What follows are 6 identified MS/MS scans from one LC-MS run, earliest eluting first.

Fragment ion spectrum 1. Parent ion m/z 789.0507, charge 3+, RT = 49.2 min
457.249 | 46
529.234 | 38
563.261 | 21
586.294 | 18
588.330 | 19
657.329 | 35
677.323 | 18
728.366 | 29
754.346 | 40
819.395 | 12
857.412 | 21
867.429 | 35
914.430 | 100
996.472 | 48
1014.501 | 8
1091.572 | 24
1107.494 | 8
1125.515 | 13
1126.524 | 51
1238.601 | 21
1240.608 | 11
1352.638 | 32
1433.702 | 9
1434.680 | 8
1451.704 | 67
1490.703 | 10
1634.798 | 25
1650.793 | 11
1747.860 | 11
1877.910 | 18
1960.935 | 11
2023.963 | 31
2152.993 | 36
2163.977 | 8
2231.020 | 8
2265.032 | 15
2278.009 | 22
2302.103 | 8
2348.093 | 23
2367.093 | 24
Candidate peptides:
1. RADADPQIEELNVGEAAEPQGR (99%)
Mods: none | Monoisotopic mass: 2364.1306 Da | Matched intensity: 61% | Backbone bonds with an ion: 13 of 21 | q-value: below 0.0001 | Stretches of unproven order: R1-D5, P6-Q7, P19-R22
Fragment assignments: 457.249: y4, 586.294: y5, 657.329: y6, 728.366: y7, 857.412: y8, 914.430: y9, 529.234: b5, 754.346: b7, 867.429: b8, 996.472: b9, 1125.515: b10, 563.261: b10^2, 1238.601: b11, 1352.638: b12, 1451.704: b13, 819.395: b15^2, 1107.494: b10-H2O, 1433.702: b13-H2O, 1434.680: b13-NH3
Probably co-isolated: VNEM[Oxidation]EISNDNLPYKDPSGSIK [z=3] - 588.330: y6, 1091.572: y10, 1634.798: y15, 2023.963: y18, 2152.993: y19

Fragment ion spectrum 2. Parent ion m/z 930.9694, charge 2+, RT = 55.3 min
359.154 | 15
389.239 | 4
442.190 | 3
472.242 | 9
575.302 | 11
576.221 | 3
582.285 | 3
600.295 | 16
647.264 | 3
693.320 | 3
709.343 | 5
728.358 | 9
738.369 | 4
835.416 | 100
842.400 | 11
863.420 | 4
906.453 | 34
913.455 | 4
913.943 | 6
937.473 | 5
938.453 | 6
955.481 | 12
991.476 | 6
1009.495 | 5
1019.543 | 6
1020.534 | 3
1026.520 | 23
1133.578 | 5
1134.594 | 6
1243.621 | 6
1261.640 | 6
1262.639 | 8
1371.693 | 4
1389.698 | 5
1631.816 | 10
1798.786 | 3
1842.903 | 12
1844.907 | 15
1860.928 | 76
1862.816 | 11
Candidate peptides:
1. TQELQQNLAPYGEELK (99%)
Mods: none | Monoisotopic mass: 1859.9265 Da | Matched intensity: 82% | Backbone bonds with an ion: 11 of 15 | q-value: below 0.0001 | Stretches of unproven order: T1-Q2, G12-E13, E14-K16
Fragment assignments: 389.239: y3, 575.302: y5, 738.369: y6, 835.416: y7, 906.453: y8, 1019.543: y9, 1133.578: y10, 1261.640: y11, 1389.698: y12, 1631.816: y14, 359.154: b3, 472.242: b4, 600.295: b5, 728.358: b6, 842.400: b7, 955.481: b8, 1026.520: b9, 1243.621: y11-H2O, 1371.693: y12-H2O, 582.285: b5-H2O, 937.473: b8-H2O, 938.453: b8-NH3, 1009.495: b9-NH3, 1860.928: precursor, 1262.639: y11 iso1

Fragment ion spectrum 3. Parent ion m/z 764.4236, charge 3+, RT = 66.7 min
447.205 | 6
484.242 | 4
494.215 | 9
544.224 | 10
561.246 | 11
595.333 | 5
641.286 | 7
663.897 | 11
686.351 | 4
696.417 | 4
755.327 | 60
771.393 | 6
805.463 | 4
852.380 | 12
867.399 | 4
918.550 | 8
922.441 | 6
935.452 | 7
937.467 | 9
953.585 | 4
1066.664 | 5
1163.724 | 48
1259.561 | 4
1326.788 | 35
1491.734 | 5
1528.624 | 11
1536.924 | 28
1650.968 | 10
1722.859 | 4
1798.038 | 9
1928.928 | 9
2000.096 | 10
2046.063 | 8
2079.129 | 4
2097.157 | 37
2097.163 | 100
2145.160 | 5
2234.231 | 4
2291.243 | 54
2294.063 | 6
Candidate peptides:
1. GHPAMFNPIYPINNRPIIVK (99%)
Mods: none | Monoisotopic mass: 2290.2409 Da | Matched intensity: 76% | Backbone bonds with an ion: 14 of 19 | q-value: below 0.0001 | Stretches of unproven order: A4-M5, N13-R15, P16-I18
Fragment assignments: 953.585: y8, 1066.664: y9, 1163.724: y10, 1326.788: y11, 663.897: y11^2, 1536.924: y13, 1650.968: y14, 1798.038: y15, 2000.096: y17, 2097.163: y18, 2234.231: y19, 494.215: b5, 641.286: b6, 755.327: b7, 852.380: b8, 1722.859: b15, 2046.063: b18, 2145.160: b19, 2291.243: precursor, 447.205: int PAMF, 561.246: int PAMFN, 595.333: int PINNR

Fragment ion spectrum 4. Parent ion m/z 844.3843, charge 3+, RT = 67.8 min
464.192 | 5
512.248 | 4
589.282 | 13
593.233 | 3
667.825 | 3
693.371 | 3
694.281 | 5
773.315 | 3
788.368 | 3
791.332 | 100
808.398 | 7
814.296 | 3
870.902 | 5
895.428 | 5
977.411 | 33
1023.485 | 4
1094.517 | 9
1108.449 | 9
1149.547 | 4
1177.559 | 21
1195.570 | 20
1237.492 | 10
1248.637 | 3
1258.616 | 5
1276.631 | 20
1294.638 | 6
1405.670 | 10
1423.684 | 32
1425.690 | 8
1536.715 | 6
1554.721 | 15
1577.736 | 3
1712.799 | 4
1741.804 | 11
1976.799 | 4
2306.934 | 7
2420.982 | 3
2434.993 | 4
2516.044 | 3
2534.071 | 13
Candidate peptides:
1. YRYPLDSQATVEMWPTEC[Carbamidomethyl]ER (99%)
Mods: carbamidomethylation on C18 | Monoisotopic mass: 2530.1257 Da | Matched intensity: 81% | Backbone bonds with an ion: 13 of 19 | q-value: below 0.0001 | Stretches of unproven order: Y1-L5, C18-R20
Fragment assignments: 464.192: y3, 593.233: y4, 694.281: y5, 791.332: y6, 977.411: y7, 1108.449: y8, 1237.492: y9, 693.371: b5, 808.398: b6, 895.428: b7, 1023.485: b8, 512.248: b8^2, 1094.517: b9, 1195.570: b10, 1294.638: b11, 1423.684: b12, 1554.721: b13, 870.902: b14^2, 773.315: y6-H2O, 1177.559: b10-H2O, 589.282: b10-H2O^2, 1276.631: b11-H2O, 1405.670: b12-H2O, 1536.715: b13-H2O

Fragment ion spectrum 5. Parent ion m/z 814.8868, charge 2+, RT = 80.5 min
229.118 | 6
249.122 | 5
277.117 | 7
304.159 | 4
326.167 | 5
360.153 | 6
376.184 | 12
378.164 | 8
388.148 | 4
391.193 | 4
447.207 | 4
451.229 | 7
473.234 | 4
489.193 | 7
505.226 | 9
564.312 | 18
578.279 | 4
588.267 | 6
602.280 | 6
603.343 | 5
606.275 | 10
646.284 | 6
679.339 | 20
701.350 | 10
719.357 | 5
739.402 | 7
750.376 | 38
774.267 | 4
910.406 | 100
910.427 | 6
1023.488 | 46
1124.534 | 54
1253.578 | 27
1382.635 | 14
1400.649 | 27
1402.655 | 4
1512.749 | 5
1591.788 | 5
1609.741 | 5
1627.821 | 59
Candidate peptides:
1. VEFETLC[Carbamidomethyl]ADLFER (99%)
Mods: carbamidomethylation on C7 | Monoisotopic mass: 1627.7552 Da | Matched intensity: 76% | Backbone bonds with an ion: 10 of 12 | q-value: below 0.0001 | Stretches of unproven order: V1-E2, E12-R13
Fragment assignments: 304.159: y2, 451.229: y3, 564.312: y4, 679.339: y5, 750.376: y6, 910.406: y7, 1023.488: y8, 1124.534: y9, 1253.578: y10, 1400.649: y11, 229.118: b2, 376.184: b3, 505.226: b4, 606.275: b5, 719.357: b6, 1382.635: y11-H2O, 588.267: b5-H2O, 701.350: b6-H2O, 578.279: a5, 249.122: int EF-CO, 277.117: int EF, 360.153: int FET-H2O, 378.164: int FET

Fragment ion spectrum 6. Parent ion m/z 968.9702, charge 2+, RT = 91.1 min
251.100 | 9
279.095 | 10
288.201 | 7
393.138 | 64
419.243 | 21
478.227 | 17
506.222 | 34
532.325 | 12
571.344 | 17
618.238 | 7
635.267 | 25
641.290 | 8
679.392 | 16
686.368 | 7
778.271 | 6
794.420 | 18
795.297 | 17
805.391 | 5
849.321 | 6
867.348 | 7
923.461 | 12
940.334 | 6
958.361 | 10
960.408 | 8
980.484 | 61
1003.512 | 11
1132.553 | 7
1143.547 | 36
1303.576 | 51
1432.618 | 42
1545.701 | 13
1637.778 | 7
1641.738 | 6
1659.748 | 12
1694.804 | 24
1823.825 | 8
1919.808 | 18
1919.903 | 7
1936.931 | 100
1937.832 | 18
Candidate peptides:
1. LEGPFNFESVMDPIDVK (90%)
Mods: none | Monoisotopic mass: 1935.9288 Da | Matched intensity: 24% | Backbone bonds with an ion: 6 of 16 | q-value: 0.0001 | Stretches of unproven order: L1-E2, P4-F7, S9-M11, P13-K17
Fragment assignments: 571.344: y5, 686.368: y6, 1003.512: y9, 1132.553: y10, 1637.778: y14, 1694.804: y15, 805.391: b7, 641.290: b6-NH3, 1936.931: precursor

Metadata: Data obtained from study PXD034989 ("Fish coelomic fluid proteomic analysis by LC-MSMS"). The study characterises the proteome of rainbow trout coelomic fluid and looks for proteins that explain why salmonid eggs stay viable after ovulation. Coelomic fluid from three salmonid species was compared with ovarian fluid from non-salmonid fishes. Rainbow trout coelomic fluid was also fractionated by gel filtration and anion exchange, and the fractions that preserved egg viability were analysed. The peptides result from digestion with trypsin. Data acquired on timsTOF Pro.